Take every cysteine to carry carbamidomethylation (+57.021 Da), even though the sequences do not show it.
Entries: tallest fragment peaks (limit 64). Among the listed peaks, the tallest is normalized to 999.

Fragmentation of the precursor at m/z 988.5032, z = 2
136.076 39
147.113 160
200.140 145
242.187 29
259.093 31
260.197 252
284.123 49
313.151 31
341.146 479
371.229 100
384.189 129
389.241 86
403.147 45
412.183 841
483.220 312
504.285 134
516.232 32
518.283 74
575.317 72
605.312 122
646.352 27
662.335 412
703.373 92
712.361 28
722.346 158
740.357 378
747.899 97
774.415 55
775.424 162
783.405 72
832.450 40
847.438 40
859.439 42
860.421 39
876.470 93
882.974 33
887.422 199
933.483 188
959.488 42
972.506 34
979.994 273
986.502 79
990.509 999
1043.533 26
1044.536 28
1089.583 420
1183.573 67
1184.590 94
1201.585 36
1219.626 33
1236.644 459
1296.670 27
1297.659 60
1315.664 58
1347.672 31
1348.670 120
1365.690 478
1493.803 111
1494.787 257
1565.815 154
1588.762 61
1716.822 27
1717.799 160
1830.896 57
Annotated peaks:
  147.113 y1
  260.197 y2
  389.241 y3
  518.283 y4
  605.312 y5
  662.335 y6
  775.424 y7
  876.470 y8
  933.483 y9
  990.509 y10
  1089.583 y11
  1236.644 y12
  1365.690 y13
  1493.803 y14
  284.123 b3
  341.146 b4
  412.183 b5
  483.220 b6
  740.357 b8
  887.422 b9
  986.502 b10
  1043.533 b11
  1201.585 b13
  1716.822 b18
  242.187 y2-H2O
  371.229 y3-H2O
  859.439 y8-NH3
  972.506 y10-H2O
  1219.626 y12-NH3
  1347.672 y13-H2O
  1348.670 y13-NH3
  774.415 y15-NH3++
  722.346 b8-H2O
  1183.573 b13-H2O
  1296.670 b14-H2O
  1297.659 b14-NH3
  313.151 a4
  384.189 a5
  712.361 a8
  979.994 precursor-NH3++
  200.140 AK internal
  259.093 EE internal
  403.147 GSEE internal
  504.285 KEFV internal
  1044.536 b11 iso1
Best hit: (-17.03)-QTAGAAKEFVGGTIGSEELK (99%)
Elemental formula: C86H138N22O31
Explained intensity: 85%
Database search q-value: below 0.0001
Protein: CsbD-like domain-containing protein (SMACR_07519, A0A8S8ZYG0)
Protein positions: 82-101

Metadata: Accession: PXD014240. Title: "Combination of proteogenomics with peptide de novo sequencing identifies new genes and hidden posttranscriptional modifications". The sample was taken from Sordaria macrospora. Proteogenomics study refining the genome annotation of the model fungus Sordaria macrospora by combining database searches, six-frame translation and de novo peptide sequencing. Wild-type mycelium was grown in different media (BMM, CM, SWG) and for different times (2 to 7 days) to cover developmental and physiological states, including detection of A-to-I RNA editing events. Sample details: strain: R19027 (wild type); genotype: wild type; genome: PRJNA391581; material: mycelium; time: 7 days; medium: BMM liquid medium; method: trypsin digestion, pH 8. Protease for the digest: trypsin.